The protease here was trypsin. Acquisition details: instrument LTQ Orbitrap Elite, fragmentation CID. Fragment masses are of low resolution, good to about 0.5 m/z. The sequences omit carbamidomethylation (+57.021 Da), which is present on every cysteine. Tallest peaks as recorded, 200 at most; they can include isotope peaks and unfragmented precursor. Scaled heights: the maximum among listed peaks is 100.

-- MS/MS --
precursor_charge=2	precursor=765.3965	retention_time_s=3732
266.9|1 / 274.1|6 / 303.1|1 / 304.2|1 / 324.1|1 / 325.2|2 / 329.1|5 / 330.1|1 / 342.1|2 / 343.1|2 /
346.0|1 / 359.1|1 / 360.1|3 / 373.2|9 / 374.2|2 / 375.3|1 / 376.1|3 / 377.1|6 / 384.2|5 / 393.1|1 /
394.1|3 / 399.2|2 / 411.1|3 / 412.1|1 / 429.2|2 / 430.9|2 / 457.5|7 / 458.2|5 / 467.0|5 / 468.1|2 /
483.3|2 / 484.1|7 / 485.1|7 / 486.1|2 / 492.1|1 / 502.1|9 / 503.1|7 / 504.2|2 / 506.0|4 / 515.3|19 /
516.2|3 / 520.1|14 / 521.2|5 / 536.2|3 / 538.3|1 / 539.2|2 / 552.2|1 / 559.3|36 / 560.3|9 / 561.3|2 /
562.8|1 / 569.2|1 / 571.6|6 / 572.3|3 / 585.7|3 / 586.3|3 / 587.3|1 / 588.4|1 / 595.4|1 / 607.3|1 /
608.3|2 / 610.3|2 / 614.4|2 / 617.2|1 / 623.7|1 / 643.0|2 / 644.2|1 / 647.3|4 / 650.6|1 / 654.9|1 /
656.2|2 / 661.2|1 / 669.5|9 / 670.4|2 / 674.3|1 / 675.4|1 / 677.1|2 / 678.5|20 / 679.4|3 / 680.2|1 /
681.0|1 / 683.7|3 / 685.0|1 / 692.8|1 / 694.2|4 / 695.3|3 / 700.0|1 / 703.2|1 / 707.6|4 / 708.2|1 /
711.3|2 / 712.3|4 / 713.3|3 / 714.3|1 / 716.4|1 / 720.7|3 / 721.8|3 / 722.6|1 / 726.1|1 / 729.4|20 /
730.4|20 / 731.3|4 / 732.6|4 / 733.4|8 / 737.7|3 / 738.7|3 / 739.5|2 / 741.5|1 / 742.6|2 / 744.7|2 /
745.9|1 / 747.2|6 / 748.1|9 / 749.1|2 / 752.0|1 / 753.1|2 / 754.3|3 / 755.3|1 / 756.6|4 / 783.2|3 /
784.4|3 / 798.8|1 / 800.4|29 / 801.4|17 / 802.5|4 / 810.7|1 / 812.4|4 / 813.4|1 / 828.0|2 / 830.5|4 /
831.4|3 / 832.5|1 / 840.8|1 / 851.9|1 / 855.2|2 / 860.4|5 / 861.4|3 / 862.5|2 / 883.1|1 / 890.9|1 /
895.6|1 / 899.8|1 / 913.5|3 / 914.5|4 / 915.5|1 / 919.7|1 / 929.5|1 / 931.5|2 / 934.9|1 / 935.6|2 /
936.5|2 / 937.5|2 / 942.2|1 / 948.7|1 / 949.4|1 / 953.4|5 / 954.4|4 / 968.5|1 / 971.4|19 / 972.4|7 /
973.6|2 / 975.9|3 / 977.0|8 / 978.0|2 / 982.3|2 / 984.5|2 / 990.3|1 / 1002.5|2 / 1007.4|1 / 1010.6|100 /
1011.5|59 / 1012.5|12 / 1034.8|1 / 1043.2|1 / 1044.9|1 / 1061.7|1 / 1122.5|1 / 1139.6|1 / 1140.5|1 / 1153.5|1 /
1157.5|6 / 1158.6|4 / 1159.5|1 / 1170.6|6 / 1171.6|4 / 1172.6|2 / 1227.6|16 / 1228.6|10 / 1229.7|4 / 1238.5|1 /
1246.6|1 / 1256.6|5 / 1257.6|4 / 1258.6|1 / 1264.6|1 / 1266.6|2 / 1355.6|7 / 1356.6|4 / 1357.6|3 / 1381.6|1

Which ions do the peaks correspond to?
{"274.1": "y2 +VR", "373.2": "y3 +V", "559.3": "y4 +W", "729.4": "y5 +K[Acetyl]", "800.4": "y6 +A", "913.5": "y7 +I", "1010.6": "y8 +P", "1170.6": "y9 +C", "1227.6": "y10 +G", "360.1": "b4", "520.1": "b5 +C", "971.4": "b9", "1157.5": "b10 +W", "1256.6": "b11 +V", "342.1": "b4-H2O", "502.1": "b5-H2O", "953.4": "b9-H2O", "678.5": "y11^2 or b12^2", "374.2": "y3 isotope", "521.2": "b5 isotope", "560.3": "y4 isotope", "972.4": "b9 isotope", "1011.5": "y8 isotope", "1158.6": "b10 isotope", "1171.6": "y9 isotope", "1228.6": "y10 isotope", "1257.6": "b11 isotope"}

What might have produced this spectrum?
{"SSQGCPIAK[Acetyl]WVVR": "very high, 99%"}

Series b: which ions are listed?
b4, b5, b9, b10 and b11.

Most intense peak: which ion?
You are looking at y8 at m/z 1010.6, which corresponds to the last 8 residues (PIAKWVVR), charge 1+.